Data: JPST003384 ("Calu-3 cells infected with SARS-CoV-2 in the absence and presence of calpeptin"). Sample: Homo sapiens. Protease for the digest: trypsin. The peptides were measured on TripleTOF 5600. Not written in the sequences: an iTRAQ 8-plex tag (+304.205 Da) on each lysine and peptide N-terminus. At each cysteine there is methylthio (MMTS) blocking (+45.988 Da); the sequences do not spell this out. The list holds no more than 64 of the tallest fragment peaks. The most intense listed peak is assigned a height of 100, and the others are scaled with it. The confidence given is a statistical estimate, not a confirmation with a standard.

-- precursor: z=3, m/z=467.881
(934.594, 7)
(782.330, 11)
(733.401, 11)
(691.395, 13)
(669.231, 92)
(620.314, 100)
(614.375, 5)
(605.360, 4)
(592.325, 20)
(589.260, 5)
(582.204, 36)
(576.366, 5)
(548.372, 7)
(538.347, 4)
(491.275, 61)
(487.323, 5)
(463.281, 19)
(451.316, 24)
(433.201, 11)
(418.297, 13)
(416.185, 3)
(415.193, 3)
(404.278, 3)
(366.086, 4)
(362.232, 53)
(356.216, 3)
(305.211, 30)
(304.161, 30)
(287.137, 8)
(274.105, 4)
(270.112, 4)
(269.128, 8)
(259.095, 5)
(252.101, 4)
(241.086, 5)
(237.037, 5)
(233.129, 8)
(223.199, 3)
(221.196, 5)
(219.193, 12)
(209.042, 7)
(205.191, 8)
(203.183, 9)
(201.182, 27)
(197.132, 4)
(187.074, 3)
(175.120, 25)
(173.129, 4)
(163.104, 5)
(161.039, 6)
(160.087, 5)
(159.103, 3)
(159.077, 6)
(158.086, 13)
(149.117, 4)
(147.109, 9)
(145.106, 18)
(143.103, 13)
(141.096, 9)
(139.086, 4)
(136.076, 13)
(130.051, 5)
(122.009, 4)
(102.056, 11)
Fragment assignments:
ion	m/z
y1	175.120
y2	304.161
y3	433.201
y4	582.204
y5	669.231
y6	782.330
b1	362.232
b2	491.275
b3	620.314
b4	733.401
y2-NH3	287.137
y3-H2O	415.193
y3-NH3	416.185
a2	463.281
a3	592.325
internal SC-CO	209.042
internal SC	237.037
immonium E	102.056
whole tag	305.211
Matches:
1) GEELSCEER | 99%
Monoisotopic mass: 1400.6219 Da | Intensity explained: 62% | Bond coverage: 8 of 8 | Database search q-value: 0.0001 | Organism: Homo sapiens | Measured neutral mass: 1400.621 Da | Order not shown by the fragments: none